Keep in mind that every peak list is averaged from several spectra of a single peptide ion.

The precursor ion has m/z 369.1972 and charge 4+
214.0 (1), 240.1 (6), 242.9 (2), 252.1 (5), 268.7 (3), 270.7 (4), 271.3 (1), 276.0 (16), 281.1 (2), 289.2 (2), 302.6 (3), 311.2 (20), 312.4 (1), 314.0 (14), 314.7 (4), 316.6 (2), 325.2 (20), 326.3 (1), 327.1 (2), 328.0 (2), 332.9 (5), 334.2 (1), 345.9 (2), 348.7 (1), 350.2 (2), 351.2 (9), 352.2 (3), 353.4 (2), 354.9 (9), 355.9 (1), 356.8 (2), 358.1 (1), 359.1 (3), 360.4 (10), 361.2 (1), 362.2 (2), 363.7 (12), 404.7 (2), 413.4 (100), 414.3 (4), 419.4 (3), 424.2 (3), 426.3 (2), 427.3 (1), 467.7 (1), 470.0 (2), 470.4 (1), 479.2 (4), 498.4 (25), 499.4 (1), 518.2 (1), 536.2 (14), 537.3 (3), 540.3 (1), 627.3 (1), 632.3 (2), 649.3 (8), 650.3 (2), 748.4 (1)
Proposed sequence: HNVQGIVVSNHGGR
Certainty: 99%
Molecular formula: C61H100N24O19
Protein's organism: Rattus norvegicus
Identified fragments: y5²⁺ 270.7, y7²⁺ 363.7, y8²⁺ 413.4, y8³⁺ 276.0, y10²⁺ 498.4, b2 252.1, b3 351.2, b4 479.2, b4²⁺ 240.1, b5 536.2, b5²⁺ 268.7, b6 649.3, b6²⁺ 325.2, b8²⁺ 424.2, y7-H2O²⁺ 354.9, y6²⁺ or y9³⁺ 314.0, b3 isotope 352.2, b5 isotope 537.3, b6 isotope 650.3

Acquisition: The sample comes from Rattus norvegicus. Ion dissociation was performed by CID. Fragment tolerance: 0.5 m/z.